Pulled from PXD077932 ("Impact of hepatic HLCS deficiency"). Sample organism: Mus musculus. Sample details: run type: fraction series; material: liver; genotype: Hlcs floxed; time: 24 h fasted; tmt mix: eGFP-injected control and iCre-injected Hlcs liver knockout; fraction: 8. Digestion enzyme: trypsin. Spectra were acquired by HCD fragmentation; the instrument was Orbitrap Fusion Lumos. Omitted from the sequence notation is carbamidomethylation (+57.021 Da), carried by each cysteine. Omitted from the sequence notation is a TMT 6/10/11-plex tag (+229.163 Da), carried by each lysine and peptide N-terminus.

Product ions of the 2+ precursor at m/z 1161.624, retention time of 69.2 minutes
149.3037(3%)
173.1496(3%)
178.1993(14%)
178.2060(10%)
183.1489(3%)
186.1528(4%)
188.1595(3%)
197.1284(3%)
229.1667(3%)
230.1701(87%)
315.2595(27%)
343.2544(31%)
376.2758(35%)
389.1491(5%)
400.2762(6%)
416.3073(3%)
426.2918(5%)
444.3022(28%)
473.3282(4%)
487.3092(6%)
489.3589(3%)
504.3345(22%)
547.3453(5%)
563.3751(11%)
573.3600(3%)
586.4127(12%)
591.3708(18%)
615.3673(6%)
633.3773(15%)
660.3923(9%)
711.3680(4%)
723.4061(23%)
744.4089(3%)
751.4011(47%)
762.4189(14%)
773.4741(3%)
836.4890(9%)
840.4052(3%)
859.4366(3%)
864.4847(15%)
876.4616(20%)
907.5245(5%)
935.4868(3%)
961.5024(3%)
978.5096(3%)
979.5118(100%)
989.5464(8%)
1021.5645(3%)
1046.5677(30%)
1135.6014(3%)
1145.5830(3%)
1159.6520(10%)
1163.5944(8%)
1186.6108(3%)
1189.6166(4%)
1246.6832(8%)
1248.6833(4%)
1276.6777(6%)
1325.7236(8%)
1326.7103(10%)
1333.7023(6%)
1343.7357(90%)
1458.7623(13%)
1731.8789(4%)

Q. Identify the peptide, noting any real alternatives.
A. ITFCIDPSLGLNEEQK
Conf.: high, 99%

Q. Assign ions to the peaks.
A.
230.17 → whole tag
315.26 → a1
343.25 → b1
376.28 → y1
389.15 → internal CID
416.31 → a2
426.29 → b2-18
444.30 → b2
487.31 → y2-17
504.33 → y2
563.38 → a3
573.36 → b3-18
591.37 → b3
615.37 → y3-18
633.38 → y3
723.41 → a4
744.41 → y4-18
751.40 → b4
762.42 → y4
836.49 → a5
859.44 → y5-17
864.48 → b5
876.46 → y5
961.50 → b6-18
979.51 → b6
989.55 → y6
1046.57 → y7
1135.60 → a8
1145.58 → b8-18
1159.65 → y8
1163.59 → b8
1246.68 → y9
1248.68 → a9
1276.68 → b9
1325.72 → y10-18
1326.71 → y10-17
1333.70 → b10
1343.74 → y10
1458.76 → y11
1731.88 → y13

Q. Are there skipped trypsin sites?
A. None were missed.